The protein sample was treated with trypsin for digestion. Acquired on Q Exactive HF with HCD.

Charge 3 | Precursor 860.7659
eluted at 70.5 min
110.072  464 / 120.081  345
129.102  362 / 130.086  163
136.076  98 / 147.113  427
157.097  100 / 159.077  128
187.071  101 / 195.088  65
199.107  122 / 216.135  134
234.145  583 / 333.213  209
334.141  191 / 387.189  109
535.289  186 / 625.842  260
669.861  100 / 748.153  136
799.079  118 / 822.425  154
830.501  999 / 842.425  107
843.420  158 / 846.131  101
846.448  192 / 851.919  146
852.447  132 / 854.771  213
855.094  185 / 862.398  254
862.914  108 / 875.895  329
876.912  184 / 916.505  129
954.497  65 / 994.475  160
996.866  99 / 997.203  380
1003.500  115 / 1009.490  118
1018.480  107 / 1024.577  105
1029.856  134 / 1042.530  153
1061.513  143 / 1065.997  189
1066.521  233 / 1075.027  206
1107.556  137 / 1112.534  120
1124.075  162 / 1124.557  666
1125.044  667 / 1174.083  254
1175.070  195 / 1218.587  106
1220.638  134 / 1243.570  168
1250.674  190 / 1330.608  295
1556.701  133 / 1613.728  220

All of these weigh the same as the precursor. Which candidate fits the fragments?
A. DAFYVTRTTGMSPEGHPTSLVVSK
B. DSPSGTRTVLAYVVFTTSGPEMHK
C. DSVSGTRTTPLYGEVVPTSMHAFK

Option A, DAFYVTRTTGMSPEGHPTSLVVSK. Matches (b and y ions) = 18 for A, 1 for B and 1 for C.

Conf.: high, 99%
Peak identities:
  110.072 immonium H
  120.081 immonium F
  129.102 y1-H2O
  130.086 y1-NH3
  136.076 immonium Y
  147.113 y1
  159.077 a2
  187.071 b2
  195.088 int(GH)
  199.107 int(PT)
  216.135 y2-H2O
  234.145 y2
  333.213 y3
  334.141 b3
  625.842 y12^2+
  822.425 y23^3+
  830.501 y8
  854.771 prec-H2O^3+
  855.094 prec-NH3^3+
  875.895 b16^2+
  1024.577 y10
  1042.530 y20^2+
  1065.997 b20-H2O^2+
  1112.534 b10
  1124.075 y21^2+
  1174.083 b22^2+
  1243.570 b11
  1250.674 y12
  1330.608 b12
  1556.701 b14
  1613.728 b15